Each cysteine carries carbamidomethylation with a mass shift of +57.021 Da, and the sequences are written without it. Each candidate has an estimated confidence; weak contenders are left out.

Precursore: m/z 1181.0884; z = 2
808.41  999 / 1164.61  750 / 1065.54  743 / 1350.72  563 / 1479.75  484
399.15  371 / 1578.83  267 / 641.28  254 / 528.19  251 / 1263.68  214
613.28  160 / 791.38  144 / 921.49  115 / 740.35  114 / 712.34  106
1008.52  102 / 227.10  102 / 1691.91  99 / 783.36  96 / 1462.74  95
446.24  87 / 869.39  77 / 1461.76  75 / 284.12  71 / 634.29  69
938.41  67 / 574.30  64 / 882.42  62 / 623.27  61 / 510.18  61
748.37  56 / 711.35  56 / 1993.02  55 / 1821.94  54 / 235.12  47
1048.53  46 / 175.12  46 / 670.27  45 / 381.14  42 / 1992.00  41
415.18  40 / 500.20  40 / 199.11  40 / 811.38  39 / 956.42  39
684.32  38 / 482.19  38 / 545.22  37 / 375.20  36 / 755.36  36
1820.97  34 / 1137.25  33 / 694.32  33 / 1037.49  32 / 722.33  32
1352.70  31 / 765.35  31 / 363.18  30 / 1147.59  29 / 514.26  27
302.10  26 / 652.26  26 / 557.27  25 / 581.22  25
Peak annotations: 175.12 -> y1, 199.11 -> int PE-CO, 227.10 -> int PE, 235.12 -> int PH, 284.12 -> int PEG, 302.10 -> int EGD, 363.18 -> int PHQ, 375.20 -> y3, 399.15 -> int PEGD, 415.18 -> int GDEL, 446.24 -> y4, 528.19 -> int PEGDE, 557.27 -> y5-NH3, 574.30 -> y5, 634.29 -> int PHQAAE, 641.28 -> int PEGDEL, 652.26 -> b7-H2O, 670.27 -> b7, 694.32 -> y6-NH3, 711.35 -> y6, 755.36 -> a8, 765.35 -> b8-H2O, 783.36 -> b8, 791.38 -> y7-NH3, 808.41 -> y7, 882.42 -> b9, 921.49 -> y8, 1008.52 -> y9, 1048.53 -> y10-NH3, 1065.54 -> y10, 1147.59 -> y11-NH3, 1164.61 -> y11, 1263.68 -> y12, 1350.72 -> y13, 1461.76 -> y14-H2O, 1462.74 -> y14-NH3, 1479.75 -> y14, 1578.83 -> y15, 1691.91 -> y16, 1820.97 -> y17, 1993.02 -> y19
Putative peptide: AAPEGDELVESVVGSIPHQAAER
How sure: 99%
PTMs: none | Explained intensity: 84% | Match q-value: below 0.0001 | Order taken from the database: A1-E4, G5-D6, A21-E22

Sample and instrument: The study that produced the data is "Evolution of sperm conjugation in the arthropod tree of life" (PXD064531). Peptides were produced with trypsin as the protease. The instrument was Orbitrap Fusion Lumos.